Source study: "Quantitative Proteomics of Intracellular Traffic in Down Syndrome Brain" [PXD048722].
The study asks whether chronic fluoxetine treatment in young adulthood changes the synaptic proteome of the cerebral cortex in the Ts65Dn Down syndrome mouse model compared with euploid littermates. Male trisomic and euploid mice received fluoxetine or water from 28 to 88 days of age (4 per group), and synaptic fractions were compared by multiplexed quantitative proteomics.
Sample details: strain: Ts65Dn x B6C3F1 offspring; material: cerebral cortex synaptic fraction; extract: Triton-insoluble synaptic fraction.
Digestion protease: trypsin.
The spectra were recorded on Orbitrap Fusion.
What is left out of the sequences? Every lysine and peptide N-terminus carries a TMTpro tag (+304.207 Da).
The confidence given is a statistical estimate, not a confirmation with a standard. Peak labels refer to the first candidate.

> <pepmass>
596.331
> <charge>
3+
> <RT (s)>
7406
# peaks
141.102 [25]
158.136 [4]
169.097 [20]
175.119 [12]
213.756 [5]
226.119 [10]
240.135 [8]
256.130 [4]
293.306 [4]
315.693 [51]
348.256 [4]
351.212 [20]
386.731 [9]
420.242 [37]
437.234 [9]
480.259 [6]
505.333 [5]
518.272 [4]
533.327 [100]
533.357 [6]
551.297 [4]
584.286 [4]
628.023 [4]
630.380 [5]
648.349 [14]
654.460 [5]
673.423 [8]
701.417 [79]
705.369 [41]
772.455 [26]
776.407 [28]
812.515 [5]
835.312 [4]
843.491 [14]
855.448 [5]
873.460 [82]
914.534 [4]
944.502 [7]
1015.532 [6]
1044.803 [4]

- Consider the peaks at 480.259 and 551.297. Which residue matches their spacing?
  Difference 71.038, in line with alanine (A) (residue mass 71.037).

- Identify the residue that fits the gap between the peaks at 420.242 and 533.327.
  A gap of 113.085 fits leucine or isoleucine (L/I), residue mass 113.084.

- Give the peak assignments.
  175.12: y1 +R; 480.26: y4 +SFA; 551.30: y5 +A; 648.35: y6 +P; 705.37: y7 +G; 776.41: y8 +A; 873.46: y9 +P; 437.23: y9 2+; 944.50: y10 +A; 1015.53: y11 +A; 420.24: b1 +D; 533.33: b2 +L; 630.38: b3 +P; 701.42: b4 +A; 772.46: b5 +A; 843.49: b6 +A; 914.53: b7 +A; 855.45: y9-H2O; 505.33: a2; 673.42: a4; 141.10: int. PA-CO; 169.10: int. PA; 226.12: int. PAG; 240.14: int. PAA; 256.13: int. PAS

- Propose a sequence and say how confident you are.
  DLPAAAAPAGPASFAR
Probability: 0.99

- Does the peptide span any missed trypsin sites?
  No.

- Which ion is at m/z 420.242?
  m/z: 420.242 | Ion: b1 | Description: the first residue (D), charge 1+